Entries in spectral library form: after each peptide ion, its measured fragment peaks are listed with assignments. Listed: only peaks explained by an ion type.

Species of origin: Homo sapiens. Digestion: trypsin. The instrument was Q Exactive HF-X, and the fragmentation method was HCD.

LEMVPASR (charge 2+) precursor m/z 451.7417
- 70.066 | 58.6 "imm P"
- 72.081 | 28.5 "imm V"
- 86.097 | 100.0 "imm L/I"
- 102.055 | 5.8 "imm E"
- 104.053 | 5.0 "imm M"
- 158.092 | 5.4 "y1-17"
- 175.120 | 17.1 "y1"
- 215.139 | 18.4 "a2"
- 243.134 | 23.7 "b2"
- 374.173 | 5.1 "b3"
- 430.242 | 24.9 "y4"
- 529.308 | 5.0 "y5"
- 660.349 | 15.0 "y6"
Conf.: 0.98